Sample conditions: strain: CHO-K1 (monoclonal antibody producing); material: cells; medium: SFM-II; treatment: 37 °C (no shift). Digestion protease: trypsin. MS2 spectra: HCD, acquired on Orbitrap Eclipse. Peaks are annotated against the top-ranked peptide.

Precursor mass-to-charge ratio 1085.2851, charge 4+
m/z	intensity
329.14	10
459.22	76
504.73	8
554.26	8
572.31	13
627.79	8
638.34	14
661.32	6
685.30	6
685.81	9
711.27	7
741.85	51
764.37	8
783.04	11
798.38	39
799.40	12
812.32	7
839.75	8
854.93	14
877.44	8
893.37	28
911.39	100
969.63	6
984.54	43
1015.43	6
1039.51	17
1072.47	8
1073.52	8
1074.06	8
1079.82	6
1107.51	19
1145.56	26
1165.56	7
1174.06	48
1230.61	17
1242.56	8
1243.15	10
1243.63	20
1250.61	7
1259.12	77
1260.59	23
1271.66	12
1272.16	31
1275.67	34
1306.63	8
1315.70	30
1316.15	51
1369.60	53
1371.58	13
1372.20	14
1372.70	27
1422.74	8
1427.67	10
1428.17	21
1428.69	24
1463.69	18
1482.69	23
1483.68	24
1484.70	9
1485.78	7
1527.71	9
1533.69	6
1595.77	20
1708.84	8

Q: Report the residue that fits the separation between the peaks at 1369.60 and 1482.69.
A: Here the gap is 113.09, a match for leucine or isoleucine (L/I) with its residue mass of 113.08.

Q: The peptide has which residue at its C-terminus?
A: Lysine [K].

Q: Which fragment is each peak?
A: {"661.32": "y5", "984.54": "y8 +PLL", "1275.67": "y11 +PGH", "638.34": "y11++", "1422.74": "y12 +F", "1039.51": "y18++", "1145.56": "y20++ +PD", "1174.06": "y21++ +G", "783.04": "y21+++", "1230.61": "y22++ +I", "1259.12": "y23++ +G", "839.75": "y23+++", "877.44": "y24+++ +L", "1372.20": "y25++ +I", "711.27": "b6", "812.32": "b7 +T", "911.39": "b8 +V", "504.73": "b9++ +P", "1107.51": "b10 +V", "554.26": "b10++", "627.79": "b11++ +F", "1369.60": "b12 +D", "685.30": "b12++", "1482.69": "b13 +L", "741.85": "b13++", "1595.77": "b14 +L", "798.38": "b14++", "1708.84": "b15 +I", "854.93": "b15++", "1165.56": "y21-NH3++", "1250.61": "y23-NH3++", "1306.63": "y24-H2O++", "893.37": "b8-H2O", "459.22": "internal-PVFD", "572.31": "internal-PVFDL", "1372.70": "y25++ iso1"}

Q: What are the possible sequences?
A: [-17.0265]-QAFHEDTVPVFDLLILGIGPDGHTC[+57.0215]SLFPGHPLLQEQEK
Probability: 99%
Runners-up: nothing close

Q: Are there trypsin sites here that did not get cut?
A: No missed cleavages.

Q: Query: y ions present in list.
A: y5, y8, y11, y12, y18, y20, y21, y22, y23, y24 and y25.

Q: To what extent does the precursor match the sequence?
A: Using the theoretical m/z of 1085.2940, one obtains an error of -8.2 ppm.

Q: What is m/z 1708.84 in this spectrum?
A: Ion: b15. m/z: 1708.84. Corresponds to the first 15 residues (QAFHEDTVPVFDLLI), charge 1+.